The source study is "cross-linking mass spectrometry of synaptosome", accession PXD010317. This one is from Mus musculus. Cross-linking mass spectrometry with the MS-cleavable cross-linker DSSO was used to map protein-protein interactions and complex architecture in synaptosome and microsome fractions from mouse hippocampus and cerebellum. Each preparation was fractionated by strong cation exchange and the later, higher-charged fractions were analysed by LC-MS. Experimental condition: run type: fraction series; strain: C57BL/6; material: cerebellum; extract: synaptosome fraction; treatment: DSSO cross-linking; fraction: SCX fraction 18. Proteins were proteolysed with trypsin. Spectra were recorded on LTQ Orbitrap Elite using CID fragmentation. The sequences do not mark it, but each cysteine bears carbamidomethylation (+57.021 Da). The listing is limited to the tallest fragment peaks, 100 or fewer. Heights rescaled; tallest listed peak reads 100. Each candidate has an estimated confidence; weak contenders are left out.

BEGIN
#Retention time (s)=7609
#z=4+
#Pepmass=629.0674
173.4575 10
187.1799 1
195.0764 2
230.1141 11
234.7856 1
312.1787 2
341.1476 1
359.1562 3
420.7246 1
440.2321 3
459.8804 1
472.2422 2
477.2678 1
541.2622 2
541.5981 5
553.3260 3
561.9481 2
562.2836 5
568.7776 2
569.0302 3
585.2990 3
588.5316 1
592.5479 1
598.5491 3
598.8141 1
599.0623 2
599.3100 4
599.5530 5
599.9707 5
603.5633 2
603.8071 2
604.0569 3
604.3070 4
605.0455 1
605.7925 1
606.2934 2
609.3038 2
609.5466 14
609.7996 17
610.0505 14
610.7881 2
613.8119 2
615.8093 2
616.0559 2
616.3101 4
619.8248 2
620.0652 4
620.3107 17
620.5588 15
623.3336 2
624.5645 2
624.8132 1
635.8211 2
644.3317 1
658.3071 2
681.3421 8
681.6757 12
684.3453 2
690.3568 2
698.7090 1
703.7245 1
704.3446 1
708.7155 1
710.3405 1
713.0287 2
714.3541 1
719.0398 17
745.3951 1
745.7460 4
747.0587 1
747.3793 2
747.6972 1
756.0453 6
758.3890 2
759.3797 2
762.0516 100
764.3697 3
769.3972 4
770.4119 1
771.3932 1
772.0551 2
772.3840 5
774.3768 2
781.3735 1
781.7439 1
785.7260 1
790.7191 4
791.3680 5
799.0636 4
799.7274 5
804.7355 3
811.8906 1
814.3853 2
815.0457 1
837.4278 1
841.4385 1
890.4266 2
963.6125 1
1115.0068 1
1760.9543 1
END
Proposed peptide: TQELNMLREQTSELASELQHR (secure, 99%)
Error: +2.6 ppm; Backbone bonds with an ion: 14 of 20; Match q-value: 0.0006; Source protein: GRIP1-associated protein 1 (Gripap1, Q8VD04); Residues whose order the peaks leave open: N5-L7, E9-Q10, S12-E13, S16-E17, H20-R21
Ion assignments: 230.1141 b2, 312.1787 y2, 341.1476 b3-H2O, 359.1562 b3, 420.7246 y7 2+, 440.2321 y3, 472.2422 b4, 477.2678 y8 2+, 553.3260 y4, 561.9481 y14 3+, 585.2990 y10 2+, 603.8071 y20 4+, 604.0569 y20 4+ M+1, 604.3070 y20 4+ M+2, 624.5645 prec-H2O 4+, 624.8132 prec-NH3 4+, 635.8211 y11 2+, 681.3421 y17 3+, 681.6757 y17 3+ M+1, 719.0398 y18 3+, 762.0516 y19 3+, 764.3697 y13 2+, 769.3972 y6, 804.7355 y20 3+, 837.4278 b14 2+